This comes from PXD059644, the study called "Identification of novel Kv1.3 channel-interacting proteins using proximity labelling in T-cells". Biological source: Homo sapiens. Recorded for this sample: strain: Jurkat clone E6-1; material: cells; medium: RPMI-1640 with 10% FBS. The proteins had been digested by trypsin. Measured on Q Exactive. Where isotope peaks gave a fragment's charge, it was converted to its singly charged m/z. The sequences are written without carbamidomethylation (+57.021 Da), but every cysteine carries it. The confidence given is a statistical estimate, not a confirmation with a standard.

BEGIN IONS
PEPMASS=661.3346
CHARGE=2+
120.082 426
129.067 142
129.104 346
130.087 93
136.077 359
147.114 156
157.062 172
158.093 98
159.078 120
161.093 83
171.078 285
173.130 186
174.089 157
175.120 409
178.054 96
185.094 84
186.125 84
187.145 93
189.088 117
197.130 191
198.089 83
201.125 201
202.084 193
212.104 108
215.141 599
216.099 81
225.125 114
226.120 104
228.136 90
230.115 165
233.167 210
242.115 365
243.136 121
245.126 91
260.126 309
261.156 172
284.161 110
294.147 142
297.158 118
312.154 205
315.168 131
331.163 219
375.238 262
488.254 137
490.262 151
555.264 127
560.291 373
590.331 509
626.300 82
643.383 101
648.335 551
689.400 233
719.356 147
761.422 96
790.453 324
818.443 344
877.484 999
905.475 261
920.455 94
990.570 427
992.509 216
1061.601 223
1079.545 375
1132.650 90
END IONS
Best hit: ELSSSGISADLSR 99%
Calculated monoisotopic mass: 1320.6521 Da; Error: +1.9 ppm; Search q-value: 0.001; Neutral mass: 1320.655 Da; Residues whose order the peaks leave open: E1-L2, S8-A9, L11-S12
Marked peaks: {"y1": 175.120, "y3": 375.238, "y4": 490.262, "y6": 648.335, "y7": 761.422, "y8": 818.443, "y9": 905.475, "y10": 992.509, "y11": 1079.545, "b2": 243.136, "y1-NH3": 158.093, "y2-NH3": 245.126, "b2-H2O": 225.125, "b3-H2O": 312.154, "a2": 215.141}